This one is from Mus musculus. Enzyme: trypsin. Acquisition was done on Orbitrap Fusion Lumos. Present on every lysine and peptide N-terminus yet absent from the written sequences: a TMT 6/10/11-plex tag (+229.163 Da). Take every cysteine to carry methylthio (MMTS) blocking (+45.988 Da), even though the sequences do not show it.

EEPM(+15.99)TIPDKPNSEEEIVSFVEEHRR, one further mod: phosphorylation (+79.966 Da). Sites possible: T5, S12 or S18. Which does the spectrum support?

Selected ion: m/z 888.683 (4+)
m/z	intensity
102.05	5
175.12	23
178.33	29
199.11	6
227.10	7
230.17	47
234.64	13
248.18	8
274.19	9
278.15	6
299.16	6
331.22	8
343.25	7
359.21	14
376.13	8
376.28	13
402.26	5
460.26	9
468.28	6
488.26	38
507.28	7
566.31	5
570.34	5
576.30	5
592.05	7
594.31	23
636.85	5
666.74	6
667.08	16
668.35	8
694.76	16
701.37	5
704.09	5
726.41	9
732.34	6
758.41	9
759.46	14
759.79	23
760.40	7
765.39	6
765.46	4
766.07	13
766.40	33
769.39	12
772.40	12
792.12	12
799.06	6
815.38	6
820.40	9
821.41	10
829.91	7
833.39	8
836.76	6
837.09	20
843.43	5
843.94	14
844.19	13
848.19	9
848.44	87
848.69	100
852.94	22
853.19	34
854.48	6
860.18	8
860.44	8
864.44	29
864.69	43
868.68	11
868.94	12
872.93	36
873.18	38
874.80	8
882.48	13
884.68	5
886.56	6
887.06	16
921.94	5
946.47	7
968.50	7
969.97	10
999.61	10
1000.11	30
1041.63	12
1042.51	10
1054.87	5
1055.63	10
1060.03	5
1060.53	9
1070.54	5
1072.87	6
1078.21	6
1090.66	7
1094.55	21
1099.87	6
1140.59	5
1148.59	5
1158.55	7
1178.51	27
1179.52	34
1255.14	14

The peptide is EEPM(+15.99)TIPDKPNS(+79.97)EEEIVSFVEEHRR, with the modification on S12. Judged by y12^2 at 765.39 and y13^2 at 829.91, the fit is to S12 and not to S18. The site that agrees with b9^2 at 758.41, b5 at 833.39 and b6 at 946.47 is S12 and not T5.

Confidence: 95%
Labelled peaks: 175.12 is y1 | 331.22 is y2 | 468.28 is y3 | 234.64 is y3^2 | 299.16 is y4^2 | 765.39 is y12^2 | 829.91 is y13^2 | 359.21 is b1 | 488.26 is b2 | 732.34 is b4 | 833.39 is b5 | 946.47 is b6 | 1158.55 is b8 | 758.41 is b9^2 | 1042.51 is y8-NH3 | 1140.59 is y9-H2O | 969.97 is y16-H3PO4^2 | 668.35 is b4-CH4SO | 769.39 is b5-CH4SO | 815.38 is b5-H2O | 882.48 is b6-CH4SO | 1094.55 is b8-CH4SO | 460.26 is a2 | 102.05 is immonium E | 230.17 is whole tag